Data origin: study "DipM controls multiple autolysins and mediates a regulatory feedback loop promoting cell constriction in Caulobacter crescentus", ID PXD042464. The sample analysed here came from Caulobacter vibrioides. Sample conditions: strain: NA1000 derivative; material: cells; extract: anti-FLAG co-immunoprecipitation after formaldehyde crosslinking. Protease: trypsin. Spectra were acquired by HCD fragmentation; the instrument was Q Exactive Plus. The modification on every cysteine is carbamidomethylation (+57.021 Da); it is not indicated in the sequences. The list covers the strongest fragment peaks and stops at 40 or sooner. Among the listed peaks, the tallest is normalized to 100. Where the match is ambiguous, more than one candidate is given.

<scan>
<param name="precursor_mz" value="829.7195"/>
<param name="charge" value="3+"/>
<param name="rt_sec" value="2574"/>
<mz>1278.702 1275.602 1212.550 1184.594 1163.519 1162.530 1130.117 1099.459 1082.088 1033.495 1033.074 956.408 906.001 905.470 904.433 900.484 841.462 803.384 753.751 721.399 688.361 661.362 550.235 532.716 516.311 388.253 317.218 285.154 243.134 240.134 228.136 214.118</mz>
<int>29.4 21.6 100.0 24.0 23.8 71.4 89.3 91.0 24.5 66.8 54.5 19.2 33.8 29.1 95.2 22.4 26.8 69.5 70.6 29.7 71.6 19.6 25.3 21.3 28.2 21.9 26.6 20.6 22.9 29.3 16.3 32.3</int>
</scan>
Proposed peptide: WANAHGMTTELIEETDGDQAGIK
Assignment confidence: 90%
Modifications: none
Monoisotopic mass: 2486.1384 Da
Precursor error: -0.7 ppm
Cleavages seen: 9 of 22
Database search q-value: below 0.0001
From protein: Peptide chain release factor 2 (prfB, B8GWM3)
Residues: 150-172
Species: Caulobacter vibrioides
Labelled peaks: 243.134 internal EL | 317.218 y3 | 388.253 y4 | 516.311 y5 | 550.235 b10^2 | 688.361 y7 | 803.384 y8 | 904.433 y9 | 1099.459 b10 | 1162.530 y11 | 1212.550 b11 | 1275.602 y12